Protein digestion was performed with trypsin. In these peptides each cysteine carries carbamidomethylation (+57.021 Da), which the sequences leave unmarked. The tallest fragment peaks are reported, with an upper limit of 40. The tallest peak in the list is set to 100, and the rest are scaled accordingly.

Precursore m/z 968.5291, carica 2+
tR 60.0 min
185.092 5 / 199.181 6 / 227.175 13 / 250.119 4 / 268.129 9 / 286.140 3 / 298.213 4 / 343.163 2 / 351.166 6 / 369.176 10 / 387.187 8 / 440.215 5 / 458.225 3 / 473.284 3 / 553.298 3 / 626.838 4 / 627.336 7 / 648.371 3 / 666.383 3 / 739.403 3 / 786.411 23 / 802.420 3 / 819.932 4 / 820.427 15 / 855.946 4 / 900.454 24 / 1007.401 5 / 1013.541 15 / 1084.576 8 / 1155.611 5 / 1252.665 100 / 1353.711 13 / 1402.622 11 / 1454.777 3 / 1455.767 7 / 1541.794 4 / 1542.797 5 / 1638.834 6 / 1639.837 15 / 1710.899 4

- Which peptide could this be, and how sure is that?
  ILAPSTTPAAINPSELNAR
Estimated probability: 0.99
Also possible: none

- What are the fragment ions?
  185.092 -> int. PS; 199.181 -> a2; 227.175 -> b2; 268.129 -> int. PST-18; 286.140 -> int. PST; 298.213 -> b3; 387.187 -> int. PSTT; 473.284 -> y4; 626.838 -> y12^2; 666.383 -> b7-18; 786.411 -> y7; 819.932 -> y16^2; 900.454 -> y8; 1013.541 -> y9; 1084.576 -> y10; 1155.611 -> y11; 1252.665 -> y12; 1353.711 -> y13; 1541.794 -> y15; 1542.797 -> y15 isotope; 1638.834 -> y16

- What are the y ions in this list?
  y4, y7, y8, y9, y10, y11, y12, y13, y15 and y16.